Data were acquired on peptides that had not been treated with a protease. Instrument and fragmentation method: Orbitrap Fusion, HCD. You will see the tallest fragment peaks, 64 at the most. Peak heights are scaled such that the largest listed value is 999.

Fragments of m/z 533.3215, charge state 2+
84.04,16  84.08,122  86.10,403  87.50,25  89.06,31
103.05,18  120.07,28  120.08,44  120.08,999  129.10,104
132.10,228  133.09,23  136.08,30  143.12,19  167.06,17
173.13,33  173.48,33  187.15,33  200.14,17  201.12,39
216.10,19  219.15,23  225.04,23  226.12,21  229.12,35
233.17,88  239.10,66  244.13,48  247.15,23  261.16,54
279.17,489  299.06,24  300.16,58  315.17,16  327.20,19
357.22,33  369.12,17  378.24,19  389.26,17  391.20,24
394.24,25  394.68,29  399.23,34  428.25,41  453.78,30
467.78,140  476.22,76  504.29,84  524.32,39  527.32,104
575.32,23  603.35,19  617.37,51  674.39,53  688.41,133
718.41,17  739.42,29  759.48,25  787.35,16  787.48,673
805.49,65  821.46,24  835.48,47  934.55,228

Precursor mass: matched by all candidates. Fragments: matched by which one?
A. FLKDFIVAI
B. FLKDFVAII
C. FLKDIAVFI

Candidate C, FLKDIAVFI.

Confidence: 0.99
Peak assignments: 84.08: imm K-NH3, 86.10: imm L/I, 120.08: imm F, 132.10: y(1), 201.12: int(DI-CO), 219.15: int(VF-CO), 229.12: int(DI), 233.17: a(2), 244.13: b(4)-NH3++, 247.15: int(VF), 261.16: b(2), 279.17: y(2), 300.16: int(DIA), 357.22: int(LKD), 378.24: y(3), 389.26: b(3), 394.24: b(7)++, 399.23: int(DIAV), 428.25: int(KDIA), 467.78: b(8)++, 504.29: b(4), 524.32: prec-H2O++, 617.37: b(5), 688.41: b(6), 759.48: a(7), 787.48: b(7), 805.49: y(7), 934.55: b(8)